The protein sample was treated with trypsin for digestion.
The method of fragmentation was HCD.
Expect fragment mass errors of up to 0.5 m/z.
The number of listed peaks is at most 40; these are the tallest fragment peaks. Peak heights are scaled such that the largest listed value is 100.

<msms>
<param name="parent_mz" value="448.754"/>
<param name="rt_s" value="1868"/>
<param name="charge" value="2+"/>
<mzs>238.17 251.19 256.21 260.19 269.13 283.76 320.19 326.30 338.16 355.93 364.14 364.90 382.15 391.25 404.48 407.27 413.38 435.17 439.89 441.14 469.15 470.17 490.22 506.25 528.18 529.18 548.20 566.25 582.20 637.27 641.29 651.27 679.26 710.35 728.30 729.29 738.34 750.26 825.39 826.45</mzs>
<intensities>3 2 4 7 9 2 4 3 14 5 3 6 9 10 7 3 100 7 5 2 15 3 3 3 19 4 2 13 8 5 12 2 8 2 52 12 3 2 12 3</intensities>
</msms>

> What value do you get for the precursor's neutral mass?
895.493 Da; that is (m/z − 1.00728) times 2.

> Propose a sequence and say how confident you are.
APSIHMIK
Certainty: 99%

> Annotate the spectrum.
260.19 y_2; 391.25 y_3; 528.18 y_4; 641.29 y_5; 728.30 y_6; 825.39 y_7; 413.38 y_7 2+; 256.21 b_3; 506.25 b_5; 637.27 b_6; 750.26 b_7; 710.35 y_6-H2O; 238.17 b_3-H2O; 529.18 y_4 iso1; 729.29 y_6 iso1; 826.45 y_7 iso1

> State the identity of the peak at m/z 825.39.
The m/z 825.39 peak is y_7, meaning the last 7 residues (PSIHMIK), charge 1+.

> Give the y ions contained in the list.
y2, y3, y4, y5, y6 and y7.

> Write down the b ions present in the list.
b3, b5, b6 and b7.